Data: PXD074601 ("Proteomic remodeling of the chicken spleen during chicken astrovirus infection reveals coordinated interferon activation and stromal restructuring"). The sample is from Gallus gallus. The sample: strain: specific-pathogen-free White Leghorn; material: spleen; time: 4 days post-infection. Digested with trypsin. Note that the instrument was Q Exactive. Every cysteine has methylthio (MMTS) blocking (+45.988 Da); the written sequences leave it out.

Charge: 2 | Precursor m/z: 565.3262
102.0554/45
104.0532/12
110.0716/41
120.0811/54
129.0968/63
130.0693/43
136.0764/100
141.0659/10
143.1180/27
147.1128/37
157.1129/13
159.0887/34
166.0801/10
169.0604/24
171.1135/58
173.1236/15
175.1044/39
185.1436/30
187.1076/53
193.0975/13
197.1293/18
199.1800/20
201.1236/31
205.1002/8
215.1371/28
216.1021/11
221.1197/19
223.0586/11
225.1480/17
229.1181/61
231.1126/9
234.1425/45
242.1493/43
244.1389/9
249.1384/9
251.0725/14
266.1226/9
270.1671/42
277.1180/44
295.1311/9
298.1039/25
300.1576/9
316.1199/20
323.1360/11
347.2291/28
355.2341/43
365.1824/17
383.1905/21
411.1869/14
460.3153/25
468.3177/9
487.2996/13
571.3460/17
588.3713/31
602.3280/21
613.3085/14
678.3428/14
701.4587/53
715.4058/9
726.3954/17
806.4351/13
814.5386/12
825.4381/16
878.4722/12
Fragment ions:
147.11	y1
234.14	y2
347.23	y3
460.32	y4
588.37	y5
701.46	y6
814.54	y7
316.12	b3
571.35	y5-NH3
169.06	b2-H2O
298.10	b3-H2O
411.19	b4-H2O
102.06	a1
300.16	internal-GEI
355.23	internal-IIQ
468.32	internal-IIQI
Match: EGEIIQIISK
Reliability: firm, 99%
Also possible: none close
PTMs: none | Elemental formula: C50H88N12O17 | Calculated mass: 1128.6390 Da | Mass error: -1.1 ppm | Share of listed intensity explained: 27% | Backbone bonds with an ion: 7 of 9 | Neutral mass: 1128.638 Da